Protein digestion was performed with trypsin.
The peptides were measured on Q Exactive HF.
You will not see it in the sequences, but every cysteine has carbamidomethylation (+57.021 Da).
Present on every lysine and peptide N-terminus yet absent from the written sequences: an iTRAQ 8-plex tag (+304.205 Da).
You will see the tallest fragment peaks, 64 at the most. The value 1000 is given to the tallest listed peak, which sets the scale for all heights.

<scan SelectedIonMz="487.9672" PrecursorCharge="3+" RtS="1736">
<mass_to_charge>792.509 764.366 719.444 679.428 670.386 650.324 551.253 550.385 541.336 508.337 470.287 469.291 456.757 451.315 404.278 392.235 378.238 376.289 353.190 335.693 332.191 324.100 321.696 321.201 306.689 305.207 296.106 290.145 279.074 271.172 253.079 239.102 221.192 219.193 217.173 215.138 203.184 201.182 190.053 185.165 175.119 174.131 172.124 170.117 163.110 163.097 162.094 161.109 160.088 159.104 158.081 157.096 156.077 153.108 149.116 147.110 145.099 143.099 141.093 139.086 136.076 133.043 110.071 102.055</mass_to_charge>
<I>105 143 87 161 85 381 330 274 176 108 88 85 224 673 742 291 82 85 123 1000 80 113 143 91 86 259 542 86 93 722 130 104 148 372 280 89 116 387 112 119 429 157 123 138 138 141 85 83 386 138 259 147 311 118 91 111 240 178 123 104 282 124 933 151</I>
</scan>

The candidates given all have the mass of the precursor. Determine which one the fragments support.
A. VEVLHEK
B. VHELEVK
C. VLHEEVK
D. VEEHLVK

B: VHELEVK. b and y ions matched in the spectrum: 2 for A, 11 for B, 6 for C and 4 for D.

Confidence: high, 98%
Fragment annotation: [(102.055, "imm. E"), (110.071, "imm. H"), (271.172, "b2^2"), (335.693, "b3^2"), (376.289, "a1"), (392.235, "b4^2"), (404.278, "b1"), (451.315, "y1"), (456.757, "b5^2"), (541.336, "b2"), (550.385, "y2"), (670.386, "b3"), (679.428, "y3"), (792.509, "y4")]